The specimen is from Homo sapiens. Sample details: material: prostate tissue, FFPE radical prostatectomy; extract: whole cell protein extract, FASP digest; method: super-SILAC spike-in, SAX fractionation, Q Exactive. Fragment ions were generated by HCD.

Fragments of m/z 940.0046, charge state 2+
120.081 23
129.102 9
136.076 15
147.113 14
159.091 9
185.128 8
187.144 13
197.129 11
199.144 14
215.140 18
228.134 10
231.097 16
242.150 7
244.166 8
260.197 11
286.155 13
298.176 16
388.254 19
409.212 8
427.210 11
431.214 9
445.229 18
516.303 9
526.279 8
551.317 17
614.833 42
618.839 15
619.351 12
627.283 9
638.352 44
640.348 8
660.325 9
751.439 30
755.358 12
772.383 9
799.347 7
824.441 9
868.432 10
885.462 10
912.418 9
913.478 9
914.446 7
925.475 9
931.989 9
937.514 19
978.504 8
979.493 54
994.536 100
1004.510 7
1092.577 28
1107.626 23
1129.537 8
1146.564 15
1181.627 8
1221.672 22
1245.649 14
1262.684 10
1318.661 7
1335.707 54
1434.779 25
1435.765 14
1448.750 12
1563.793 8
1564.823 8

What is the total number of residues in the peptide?
Peptide length = 17 residues.

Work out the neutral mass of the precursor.
From (m/z − 1.00728) × 2 we get 1877.995 Da.

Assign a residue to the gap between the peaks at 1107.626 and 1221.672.
The spacing comes out at 114.046. That corresponds to asparagine (N), residue mass 114.043.

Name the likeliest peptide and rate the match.
LTTEVNNLGWLSYGALK
How sure: 99%

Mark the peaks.
y1 (147.113) | y2 (260.197) | y4 (388.254) | y5 (551.317) | y6 (638.352) | y7 (751.439) | y8 (937.514) | y9 (994.536) | y10 (1107.626) | y11 (1221.672) | y12 (1335.707) | y13 (1434.779) | b2 (215.140) | b4 (445.229) | b7 (772.383) | b8 (885.462) | y1-H2O (129.102) | y12-NH3 (1318.661) | b2-H2O (197.129) | b3-H2O (298.176) | b5-H2O (526.279) | b7-NH3 (755.358) | b8-NH3 (868.432) | b9-NH3 (925.475) | a2 (187.144) | int(AL) (185.128) | int(NL) (228.134) | int(TE) (231.097) | int(GAL) (242.150) | int(TTEV) (431.214) | Y immonium (136.076) | W immonium (159.091)

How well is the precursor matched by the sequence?
Compared with the calculated m/z (940.0016), the error amounts to +3.2 ppm.

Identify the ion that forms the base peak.
m/z 994.536 represents y9, namely the last 9 residues (GWLSYGALK), charge 1+.

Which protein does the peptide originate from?
Sugar transporter SWEET1 (SLC50A1, Q9BRV3), residues 48 to 64.